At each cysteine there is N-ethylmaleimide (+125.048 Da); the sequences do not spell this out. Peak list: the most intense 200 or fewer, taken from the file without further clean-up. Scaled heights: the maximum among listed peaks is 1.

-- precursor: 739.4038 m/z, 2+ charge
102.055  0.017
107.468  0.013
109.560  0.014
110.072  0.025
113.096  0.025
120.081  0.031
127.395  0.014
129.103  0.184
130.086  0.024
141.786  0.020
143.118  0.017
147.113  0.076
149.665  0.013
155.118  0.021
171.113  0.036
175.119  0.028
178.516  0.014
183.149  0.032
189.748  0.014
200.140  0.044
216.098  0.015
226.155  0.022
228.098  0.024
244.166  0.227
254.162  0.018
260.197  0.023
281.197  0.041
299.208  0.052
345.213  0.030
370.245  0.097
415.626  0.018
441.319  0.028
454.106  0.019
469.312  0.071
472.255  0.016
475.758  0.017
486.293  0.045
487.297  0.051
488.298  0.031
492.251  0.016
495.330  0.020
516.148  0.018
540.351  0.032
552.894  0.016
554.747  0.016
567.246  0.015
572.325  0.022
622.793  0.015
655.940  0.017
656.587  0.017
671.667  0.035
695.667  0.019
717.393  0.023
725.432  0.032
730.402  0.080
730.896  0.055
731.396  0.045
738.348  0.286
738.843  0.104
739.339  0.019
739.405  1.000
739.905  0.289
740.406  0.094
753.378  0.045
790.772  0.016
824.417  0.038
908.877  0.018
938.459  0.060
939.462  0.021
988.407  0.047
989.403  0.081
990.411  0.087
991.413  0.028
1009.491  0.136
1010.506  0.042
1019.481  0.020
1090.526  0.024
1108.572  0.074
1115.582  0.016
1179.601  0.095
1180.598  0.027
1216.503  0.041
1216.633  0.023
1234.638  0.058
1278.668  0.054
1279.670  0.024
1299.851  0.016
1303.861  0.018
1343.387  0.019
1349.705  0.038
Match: KAVAVANASSSFTPK
Match confidence: 0.99
Mods: none | Chemical formula: C65H108N18O21 | Matched intensity: 65% | Bonds covered: 11 of 14 | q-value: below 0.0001 | Protein: Relative of woc, isoform C (row, A0A0B4KER0) | Residues: 139-153 | Taxon: Drosophila melanogaster | Order not fixed by the main ion series: S9-F12
Fragment ions: [(739.405, "p²⁺"), (739.905, "p²⁺ M+1"), (244.166, "y2"), (129.103, "y1-H2O"), (1009.491, "y10"), (370.245, "b4"), (1179.601, "y12"), (740.406, "p²⁺ M+2"), (730.402, "p-H2O²⁺"), (147.113, "y1"), (1108.572, "y11"), (469.312, "b5"), (938.459, "y9"), (1234.638, "b13"), (1278.668, "y13"), (299.208, "b3"), (753.378, "y7"), (200.140, "b2"), (281.197, "b3-H2O"), (1349.705, "y14"), (824.417, "y8"), (171.113, "int AV"), (540.351, "b6"), (725.432, "b8"), (120.081, "immonium F"), (345.213, "y3"), (441.319, "a5"), (1180.598, "y12 M+1"), (130.086, "y1-NH3"), (1279.670, "y13 M+1"), (1216.633, "b13-H2O"), (226.155, "y2-H2O"), (939.462, "y9 M+1"), (143.118, "int AV-CO"), (1115.582, "b12-H2O")]

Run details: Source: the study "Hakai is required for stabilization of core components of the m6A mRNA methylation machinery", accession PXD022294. The sample was sourced from Drosophila melanogaster. Experimental condition: strain: S2R+; material: cells; genotype: control knockdown (lacZ dsRNA). Proteolytic enzyme: trypsin. MS/MS on Q Exactive Plus, fragmentation by HCD.